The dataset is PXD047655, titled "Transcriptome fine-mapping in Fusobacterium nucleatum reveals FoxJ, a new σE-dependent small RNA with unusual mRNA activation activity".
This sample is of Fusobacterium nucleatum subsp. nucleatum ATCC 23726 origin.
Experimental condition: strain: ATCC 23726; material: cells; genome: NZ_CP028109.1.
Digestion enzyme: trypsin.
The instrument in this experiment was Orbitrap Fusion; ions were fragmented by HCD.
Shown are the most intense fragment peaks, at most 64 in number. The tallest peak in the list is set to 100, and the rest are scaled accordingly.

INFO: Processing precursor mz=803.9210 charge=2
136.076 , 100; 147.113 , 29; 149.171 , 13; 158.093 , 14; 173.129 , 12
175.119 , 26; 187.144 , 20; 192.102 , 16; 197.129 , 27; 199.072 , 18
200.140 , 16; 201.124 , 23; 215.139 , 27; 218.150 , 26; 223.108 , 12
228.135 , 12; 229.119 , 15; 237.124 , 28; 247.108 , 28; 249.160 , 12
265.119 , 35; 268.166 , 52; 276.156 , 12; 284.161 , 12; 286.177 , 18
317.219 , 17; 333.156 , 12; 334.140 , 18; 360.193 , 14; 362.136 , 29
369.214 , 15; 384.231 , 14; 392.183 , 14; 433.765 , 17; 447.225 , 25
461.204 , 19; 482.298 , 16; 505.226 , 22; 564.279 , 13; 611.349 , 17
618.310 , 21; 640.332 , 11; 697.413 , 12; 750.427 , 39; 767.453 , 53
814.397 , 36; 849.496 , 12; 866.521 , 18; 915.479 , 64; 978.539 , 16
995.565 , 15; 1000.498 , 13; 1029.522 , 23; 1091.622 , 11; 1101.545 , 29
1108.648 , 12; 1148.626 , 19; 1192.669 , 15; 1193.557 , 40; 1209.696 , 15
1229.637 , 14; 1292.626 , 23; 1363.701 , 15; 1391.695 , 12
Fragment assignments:
147.11  y1
276.16  y2
505.23  y4
618.31  y5
915.48  y8
1029.52  y9
1229.64  y11
265.12  b2
247.11  b2-H2O
360.19  b3-H2O
447.23  b4-H2O
237.12  a2
640.33  PSLLND internal
136.08  imm Y
Proposed peptide: YTISINPSLLNDEK - very strong, 99%
Modified residues: none | Chemical formula: C71H115N17O25 | Calculated monoisotopic mass: 1605.8250 Da | Mass error: +1.5 ppm | Matched intensity: 30% | Bond coverage: 8 of 13 | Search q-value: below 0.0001 | Protein match: Penicillin-binding protein, transpeptidase domain protein (ftsI, D5RCE1) | Position in protein: 127-140 | Species: Fusobacterium nucleatum | Precursor neutral mass: 1605.827 Da | Order taken from the database: Y1-T2, S4-I5, P7-L9, N11-D12
Likely also present: NAFAFLRDEEVVAK (2+, m/z 804.92): y2 218.15, y3 317.22, b3 333.16, b10 1193.56, b11 1292.63, b12 1391.70